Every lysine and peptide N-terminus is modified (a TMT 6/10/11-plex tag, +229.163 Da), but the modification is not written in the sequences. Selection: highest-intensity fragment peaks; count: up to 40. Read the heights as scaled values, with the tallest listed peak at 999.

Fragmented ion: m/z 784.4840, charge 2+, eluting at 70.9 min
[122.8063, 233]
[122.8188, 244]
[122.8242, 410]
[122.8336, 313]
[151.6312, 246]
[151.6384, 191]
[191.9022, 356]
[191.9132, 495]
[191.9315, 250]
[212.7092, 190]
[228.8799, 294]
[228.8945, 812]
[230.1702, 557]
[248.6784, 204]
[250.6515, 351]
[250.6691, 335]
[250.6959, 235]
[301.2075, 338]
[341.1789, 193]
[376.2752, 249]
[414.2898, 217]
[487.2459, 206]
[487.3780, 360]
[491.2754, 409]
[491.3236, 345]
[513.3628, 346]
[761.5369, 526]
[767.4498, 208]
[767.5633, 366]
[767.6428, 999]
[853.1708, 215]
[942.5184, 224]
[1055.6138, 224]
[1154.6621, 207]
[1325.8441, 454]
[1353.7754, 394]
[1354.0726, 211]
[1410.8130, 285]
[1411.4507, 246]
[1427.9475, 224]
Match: AIVIATGAEHK
Probability correct: 0.90
Other candidates: -
Molecular formula: C65[13C]8H124N16[15N]2O19
Precursor error: +2.2 ppm
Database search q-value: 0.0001
Source protein: Thioredoxin reductase (trxB, A0A171JAH8)
Protein's organism: Lacticaseibacillus rhamnosus
Residues the ladder does not order: A5-E9
Ion assignments:
mz,ion
230.1702,whole tag
513.3628,b3
301.2075,b1
376.2752,y1
942.5184,y7
1055.6138,b9
414.2898,b2
1154.6621,y9

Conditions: Organism: Lacticaseibacillus rhamnosus. Sample conditions: strain: BS-Pro-8 (KCTC 15876BP); material: bacterial vesicles (extracellular vesicles and cell-derived vesicles, pooled); method: TMT 6-plex, nano-LC C18, Orbitrap Exploris 480; tmt channels: extracellular vesicles and cell-derived vesicles. Enzyme: trypsin. Fragmentation was done with HCD.